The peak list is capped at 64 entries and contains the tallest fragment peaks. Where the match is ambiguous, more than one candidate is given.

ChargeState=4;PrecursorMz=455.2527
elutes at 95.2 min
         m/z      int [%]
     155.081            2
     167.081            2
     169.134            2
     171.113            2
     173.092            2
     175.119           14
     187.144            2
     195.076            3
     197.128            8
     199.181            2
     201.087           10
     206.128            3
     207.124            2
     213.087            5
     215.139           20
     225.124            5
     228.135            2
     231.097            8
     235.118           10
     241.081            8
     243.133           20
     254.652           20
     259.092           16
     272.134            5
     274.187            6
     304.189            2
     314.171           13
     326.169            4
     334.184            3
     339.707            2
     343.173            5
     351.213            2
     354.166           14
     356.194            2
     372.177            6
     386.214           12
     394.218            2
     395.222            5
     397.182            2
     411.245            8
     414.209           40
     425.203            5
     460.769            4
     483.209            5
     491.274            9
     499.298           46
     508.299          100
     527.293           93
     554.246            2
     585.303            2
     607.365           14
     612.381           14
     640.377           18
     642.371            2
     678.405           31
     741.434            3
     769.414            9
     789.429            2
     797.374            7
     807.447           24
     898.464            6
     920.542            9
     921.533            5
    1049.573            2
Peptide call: RDAALIEELEAVPHVR (very strong, 99%)
Chemical formula: C79H132N24O25 | Calculated monoisotopic mass: 1816.9795 Da | Cleavages seen: 14 of 15 | Protein match: HAD-superfamily hydrolase, subfamily IA (Rmet_0110, Q1LS80) | Position in protein: 84-99 | Taxon: Cupriavidus metallidurans | Observed mass: 1816.982 Da | Residues whose order the peaks leave open: R1-D2
Peaks accounted for: 175.119 (y1), 274.187 (y2), 411.245 (y3), 206.128 (y3++), 508.299 (y4), 254.652 (y4++), 607.365 (y5), 304.189 (y5++), 678.405 (y6), 339.707 (y6++), 807.447 (y7), 460.769 (y8++), 1049.573 (y9), 272.134 (b2), 343.173 (b3), 414.209 (b4), 527.293 (b5), 640.377 (b6), 769.414 (b7), 898.464 (b8), 394.218 (y3-NH3), 491.274 (y4-NH3), 789.429 (y7-H2O), 395.222 (y7-H2O++), 397.182 (b4-NH3), 386.214 (a4), 499.298 (a5), 612.381 (a6), 169.134 (int. VP-CO), 171.113 (int. AV), 173.092 (int. EA-CO), 197.128 (int. VP), 201.087 (int. EA), 207.124 (int. PH-CO), 215.139 (int. IE-CO), 225.124 (int. IE-H2O), 231.097 (int. EE-CO), 235.118 (int. PH), 241.081 (int. EE-H2O), 243.133 (int. IE), 259.092 (int. EE), 314.171 (int. LEA), 334.184 (int. VPH), 354.166 (int. IEE-H2O), 372.177 (int. IEE)

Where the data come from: The sample was prepared from Cupriavidus metallidurans CH34. Peptides were produced with trypsin as the protease. MS/MS on Orbitrap Exploris 480, fragmentation by HCD.